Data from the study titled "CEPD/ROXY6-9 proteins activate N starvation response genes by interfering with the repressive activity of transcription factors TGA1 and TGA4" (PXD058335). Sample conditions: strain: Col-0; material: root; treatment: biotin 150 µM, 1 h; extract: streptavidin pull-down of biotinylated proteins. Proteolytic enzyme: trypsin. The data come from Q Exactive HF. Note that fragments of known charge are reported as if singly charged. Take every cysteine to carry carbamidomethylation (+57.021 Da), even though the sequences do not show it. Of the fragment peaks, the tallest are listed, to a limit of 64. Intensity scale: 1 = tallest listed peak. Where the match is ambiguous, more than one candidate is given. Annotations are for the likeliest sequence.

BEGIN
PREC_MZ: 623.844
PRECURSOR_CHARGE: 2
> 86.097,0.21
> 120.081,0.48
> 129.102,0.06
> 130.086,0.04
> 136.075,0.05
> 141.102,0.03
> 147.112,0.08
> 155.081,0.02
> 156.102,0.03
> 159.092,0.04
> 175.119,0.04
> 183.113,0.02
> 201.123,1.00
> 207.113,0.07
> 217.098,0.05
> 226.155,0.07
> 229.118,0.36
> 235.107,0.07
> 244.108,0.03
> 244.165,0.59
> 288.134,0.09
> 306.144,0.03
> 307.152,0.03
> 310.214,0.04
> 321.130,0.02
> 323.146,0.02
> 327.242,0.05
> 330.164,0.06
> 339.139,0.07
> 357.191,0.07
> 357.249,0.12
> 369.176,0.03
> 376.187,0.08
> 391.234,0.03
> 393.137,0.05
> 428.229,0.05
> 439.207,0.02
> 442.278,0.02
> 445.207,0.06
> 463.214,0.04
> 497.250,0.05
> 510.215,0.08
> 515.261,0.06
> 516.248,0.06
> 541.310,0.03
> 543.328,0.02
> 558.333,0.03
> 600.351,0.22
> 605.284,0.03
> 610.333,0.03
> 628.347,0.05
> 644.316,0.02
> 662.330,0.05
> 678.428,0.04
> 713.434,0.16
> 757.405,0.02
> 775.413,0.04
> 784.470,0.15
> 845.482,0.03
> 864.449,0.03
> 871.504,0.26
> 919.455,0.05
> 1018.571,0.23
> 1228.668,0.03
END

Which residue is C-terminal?
Lysine [K].

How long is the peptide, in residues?
It has 11 residues.

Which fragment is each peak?
immonium L/I = 86.097; immonium F = 120.081; y1-H2O = 129.102; y1-NH3 = 130.086; y1 = 147.112; immonium W = 159.092; a2 = 201.123; int. FS-CO = 207.113; int. FS-H2O = 217.098; y2-H2O = 226.155; b2 = 229.118; int. FS = 235.107; int. GW = 244.108; y2 = 244.165; int. FSA-H2O = 288.134; int. FSA = 306.144; int. IGW = 357.191; y3 = 357.249; b3 = 376.187; int. AIGW = 428.229; b4-H2O = 445.207; b4 = 463.214; b5-H2O = 516.248; y4 = 543.328; y5 = 600.351; y6 = 713.434; y7 = 784.470; y8 = 871.504; y9 = 1018.571

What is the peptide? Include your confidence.
1. DIFSAIGWIPK, probability 99%

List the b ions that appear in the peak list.
b2, b3 and b4.

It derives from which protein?
Inorganic phosphate transporter 1-1 (PHT1-1, Q8VYM2), residues 320 to 330 (other genes whose proteins hold it: 9).

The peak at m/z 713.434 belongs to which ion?
At m/z 713.434 the ion is y6, which denotes the last 6 residues (IGWIPK), charge 1+.